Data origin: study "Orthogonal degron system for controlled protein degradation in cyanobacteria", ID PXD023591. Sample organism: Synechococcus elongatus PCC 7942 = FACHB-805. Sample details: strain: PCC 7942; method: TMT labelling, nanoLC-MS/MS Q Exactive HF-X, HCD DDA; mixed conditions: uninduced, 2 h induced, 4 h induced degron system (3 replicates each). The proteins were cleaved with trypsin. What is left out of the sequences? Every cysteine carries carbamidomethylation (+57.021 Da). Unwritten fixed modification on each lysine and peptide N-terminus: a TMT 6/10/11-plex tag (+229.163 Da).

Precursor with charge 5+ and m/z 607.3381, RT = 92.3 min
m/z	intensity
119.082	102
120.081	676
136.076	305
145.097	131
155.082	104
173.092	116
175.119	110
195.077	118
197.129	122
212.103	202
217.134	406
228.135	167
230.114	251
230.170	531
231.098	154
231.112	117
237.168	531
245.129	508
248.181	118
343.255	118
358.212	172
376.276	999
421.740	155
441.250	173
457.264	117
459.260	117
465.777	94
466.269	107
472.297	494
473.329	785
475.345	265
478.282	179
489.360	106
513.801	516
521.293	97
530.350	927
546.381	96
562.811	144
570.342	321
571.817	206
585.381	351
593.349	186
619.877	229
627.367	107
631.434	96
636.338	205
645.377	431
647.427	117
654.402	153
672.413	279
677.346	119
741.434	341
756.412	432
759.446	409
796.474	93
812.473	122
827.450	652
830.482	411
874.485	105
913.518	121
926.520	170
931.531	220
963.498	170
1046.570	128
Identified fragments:
- y1 +K, 376.276
- y2 +P, 473.329
- y2²⁺, 237.168
- y3 +G, 530.350
- y4 +D, 645.377
- y6 +TQ, 874.485
- y8 +TA, 1046.570
- b1 +I, 343.255
- b2 +E, 472.297
- b3 +L, 585.381
- b4 +S, 672.413
- b5 +S, 759.446
- b6 +A, 830.482
- b7 +T, 931.531
- y4-H2O, 627.367
- y5-NH3, 756.412
- y9-NH3²⁺, 571.817
- b4-H2O, 654.402
- b5-H2O, 741.434
- b6-H2O, 812.473
- b7-H2O, 913.518
- internal AT-CO, 145.097
- internal GP, 155.082
- internal AT, 173.092
- internal TQ-H2O, 212.103
- internal PF-CO, 217.134
- internal IN, 228.135
- internal TQ, 230.114
- internal TE, 231.098
- internal PF, 245.129
- internal LPF, 358.212
- internal PFIT, 459.260
- Imm-F, 120.081
- intact tag, 230.170
Proposed peptide: IELSSATQTEINLPFITATQDGPK [very strong, 99%]
Mass error: +1.9 ppm; Intensity explained: 67%; Bonds covered: 13 of 23; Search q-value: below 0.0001